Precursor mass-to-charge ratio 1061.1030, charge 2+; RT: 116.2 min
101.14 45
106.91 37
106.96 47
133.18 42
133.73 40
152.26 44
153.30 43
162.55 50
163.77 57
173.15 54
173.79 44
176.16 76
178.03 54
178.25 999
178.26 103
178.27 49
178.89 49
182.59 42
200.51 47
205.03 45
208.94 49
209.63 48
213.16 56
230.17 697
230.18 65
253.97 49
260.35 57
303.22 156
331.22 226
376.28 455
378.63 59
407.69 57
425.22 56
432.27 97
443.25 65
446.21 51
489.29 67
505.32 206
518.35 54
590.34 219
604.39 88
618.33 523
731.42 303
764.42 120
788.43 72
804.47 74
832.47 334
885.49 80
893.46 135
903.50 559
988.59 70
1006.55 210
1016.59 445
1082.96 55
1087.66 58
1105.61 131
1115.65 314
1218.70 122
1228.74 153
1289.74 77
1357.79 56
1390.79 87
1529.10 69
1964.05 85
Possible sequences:
1) (tmt)-TTGELTALVLEC(cam)VEK(tmt) 99%
Modifications: a TMT 6/10/11-plex tag on the N-terminus, carbamidomethylation on C12 and a TMT 6/10/11-plex tag on K15 | Error: +5.2 ppm | Backbone bonds with an ion: 14 of 14 | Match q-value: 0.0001 | Species: Desulfitobacterium hafniense | Neutral mass: 2120.191 Da | Order not fixed by the main ion series: none
Ions assigned: 376.28 y1, 505.32 y2, 604.39 y3, 764.42 y4, 893.46 y5, 1006.55 y6, 1105.61 y7, 1218.70 y8, 1289.74 y9, 1390.79 y10, 331.22 b1, 432.27 b2, 489.29 b3, 618.33 b4, 731.42 b5, 832.47 b6, 903.50 b7, 1016.59 b8, 1115.65 b9, 1228.74 b10, 1357.79 b11, 885.49 b7-H2O, 303.22 a1, 590.34 a4, 804.47 a6, 988.59 a8, 1087.66 a9, 213.16 internal LV, 230.17 tag ion

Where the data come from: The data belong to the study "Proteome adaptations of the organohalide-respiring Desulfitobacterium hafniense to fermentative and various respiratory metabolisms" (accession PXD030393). The sample derives from Desulfitobacterium hafniense DCB-2. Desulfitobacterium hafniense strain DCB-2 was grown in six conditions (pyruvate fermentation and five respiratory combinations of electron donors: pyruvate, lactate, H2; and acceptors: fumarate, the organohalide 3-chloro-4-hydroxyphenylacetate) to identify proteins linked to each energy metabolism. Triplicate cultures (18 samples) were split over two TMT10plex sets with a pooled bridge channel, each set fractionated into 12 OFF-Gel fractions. The sample: strain: DCB-2; material: cells; extract: OFF-Gel peptide fraction; fraction: 01. Proteolysis was carried out with trypsin. The spectra come from Orbitrap Fusion Lumos, and fragmentation was by HCD.